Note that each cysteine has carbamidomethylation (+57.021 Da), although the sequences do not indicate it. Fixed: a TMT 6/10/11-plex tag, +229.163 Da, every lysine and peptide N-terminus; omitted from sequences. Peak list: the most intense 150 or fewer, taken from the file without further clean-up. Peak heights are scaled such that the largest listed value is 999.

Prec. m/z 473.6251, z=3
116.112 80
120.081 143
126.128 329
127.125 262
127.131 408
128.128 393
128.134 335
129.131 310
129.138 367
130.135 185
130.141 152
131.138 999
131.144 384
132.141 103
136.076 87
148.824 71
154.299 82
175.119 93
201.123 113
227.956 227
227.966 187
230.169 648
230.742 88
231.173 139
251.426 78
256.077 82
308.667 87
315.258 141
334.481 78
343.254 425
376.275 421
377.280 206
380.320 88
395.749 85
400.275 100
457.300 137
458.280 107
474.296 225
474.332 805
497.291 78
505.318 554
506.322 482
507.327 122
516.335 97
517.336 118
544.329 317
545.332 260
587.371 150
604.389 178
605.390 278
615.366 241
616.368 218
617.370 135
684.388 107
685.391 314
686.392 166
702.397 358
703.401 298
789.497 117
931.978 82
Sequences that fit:
1. GLGSASLVEK (confidence 98%)
Monoisotopic mass: 1417.8546 Da
Precursor error: -0.8 ppm
Cleavages seen: 8 of 9
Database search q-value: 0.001
Source protein: Terribly reduced optic lobes, isoform BD (trol, A0ACD4DAU3)
Position in protein: 1870-1879
Taxon: Drosophila melanogaster
Residues whose order the peaks leave open: G1-L2
Peak annotations: 126.128 tag reporter | 127.125 tag reporter | 127.131 tag reporter | 128.128 tag reporter | 128.134 tag reporter | 129.131 tag reporter | 129.138 tag reporter | 130.135 tag reporter | 130.141 tag reporter | 131.138 tag reporter | 131.144 tag reporter | 132.141 tag reporter+i | 230.169 tag ion | 231.173 tag ion+i | 376.275 y1 | 377.280 y1+i | 400.275 b2 | 457.300 b3 | 505.318 y2 | 516.335 a4 | 544.329 b4 | 587.371 a5 | 604.389 y3 | 615.366 b5 | 684.388 b6-18 | 702.397 b6 | 703.401 b6+i

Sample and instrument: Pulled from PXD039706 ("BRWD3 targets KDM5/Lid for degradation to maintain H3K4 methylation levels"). The sample was obtained from Drosophila melanogaster. Sample conditions: material: embryos; time: 18-24 h after egg laying; extract: anti-HA immunoprecipitation; mixed conditions: BRWD3-HA IP and Oregon-R control IP, 3 replicates each. Protease used: trypsin. Measured on Orbitrap Fusion (HCD).